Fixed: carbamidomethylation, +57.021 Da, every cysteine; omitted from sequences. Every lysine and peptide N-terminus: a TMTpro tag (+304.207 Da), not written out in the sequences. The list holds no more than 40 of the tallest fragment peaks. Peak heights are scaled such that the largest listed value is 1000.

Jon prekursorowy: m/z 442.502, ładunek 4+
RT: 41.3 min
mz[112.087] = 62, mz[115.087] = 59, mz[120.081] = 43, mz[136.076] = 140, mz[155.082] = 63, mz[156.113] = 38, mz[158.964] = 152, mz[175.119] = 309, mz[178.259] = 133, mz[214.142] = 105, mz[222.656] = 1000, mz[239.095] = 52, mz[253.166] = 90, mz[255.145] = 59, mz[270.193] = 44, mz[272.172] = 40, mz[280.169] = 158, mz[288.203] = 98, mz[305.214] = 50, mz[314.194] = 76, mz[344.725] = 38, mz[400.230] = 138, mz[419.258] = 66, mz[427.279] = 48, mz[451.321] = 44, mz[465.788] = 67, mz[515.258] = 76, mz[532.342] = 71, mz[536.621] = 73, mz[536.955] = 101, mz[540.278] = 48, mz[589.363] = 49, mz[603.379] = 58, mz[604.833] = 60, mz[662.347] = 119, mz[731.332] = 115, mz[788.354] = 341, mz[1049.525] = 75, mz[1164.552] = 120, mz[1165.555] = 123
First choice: NLRLEYDDLRR (99%)
Modifications: only the fixed ones
Chemical formula: C70[13C]7H128N22[15N]2O23
Bonds covered: 7 of 10
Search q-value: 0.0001
Source protein: Desmoplakin (Dsp, E9Q557)
Species: Mus musculus
Measured neutral mass: 1765.979 Da
Residues the ladder does not order: L4-E5, Y6-D7, L9-R10
Peak assignments: [(175.12, "y1"), (222.66, "y3^2"), (280.17, "y4^2"), (540.28, "y8^2"), (419.26, "b1"), (532.34, "b2"), (344.73, "b3^2"), (465.79, "b5^2"), (604.83, "b7^2"), (662.35, "b8^2"), (314.19, "y2-NH3"), (427.28, "y3-NH3"), (214.14, "y3-NH3^2"), (270.19, "int(LR)"), (112.09, "Imm-R-NH3"), (136.08, "Imm-Y"), (305.21, "intact tag")]

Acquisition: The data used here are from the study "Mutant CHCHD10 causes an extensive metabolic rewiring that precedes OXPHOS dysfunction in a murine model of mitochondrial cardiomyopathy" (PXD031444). Material from Mus musculus was analysed. Recorded for this sample: material: heart. Digestion enzyme: trypsin. Instrument: Orbitrap Fusion Lumos (fragmentation by HCD).